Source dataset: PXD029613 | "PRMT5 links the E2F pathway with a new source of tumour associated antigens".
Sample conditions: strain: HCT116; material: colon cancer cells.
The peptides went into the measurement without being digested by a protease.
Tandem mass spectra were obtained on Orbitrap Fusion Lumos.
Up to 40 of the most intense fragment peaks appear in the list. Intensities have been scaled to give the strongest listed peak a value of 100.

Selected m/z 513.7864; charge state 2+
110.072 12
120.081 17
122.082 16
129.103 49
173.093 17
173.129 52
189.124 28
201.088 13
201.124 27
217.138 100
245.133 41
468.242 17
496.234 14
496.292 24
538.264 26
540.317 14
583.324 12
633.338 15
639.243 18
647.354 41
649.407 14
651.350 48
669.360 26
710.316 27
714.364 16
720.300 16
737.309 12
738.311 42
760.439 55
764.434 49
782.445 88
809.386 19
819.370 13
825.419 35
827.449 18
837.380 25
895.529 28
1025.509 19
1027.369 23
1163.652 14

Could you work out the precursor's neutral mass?
With 1.00728 as the proton mass, (m/z − 1.00728) × 2 = 1025.558 Da.

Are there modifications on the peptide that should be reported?
Modifications to report: none.

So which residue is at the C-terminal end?
It is leucine or isoleucine (L/I).

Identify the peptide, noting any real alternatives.
MLLEGHTLL (fairly high)

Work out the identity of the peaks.
110.07 (imm H), 217.14 (a2), 245.13 (b2), 540.32 (y5), 651.35 (y6-H2O), 669.36 (y6), 764.43 (y7-H2O), 782.45 (y7), 895.53 (y8)

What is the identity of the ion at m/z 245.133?
Assignment for m/z 245.133: b2, i.e. the first 2 residues (ML), charge 1+.

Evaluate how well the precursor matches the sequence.
The theoretical m/z is 513.7863, which gives an error of +0.3 ppm.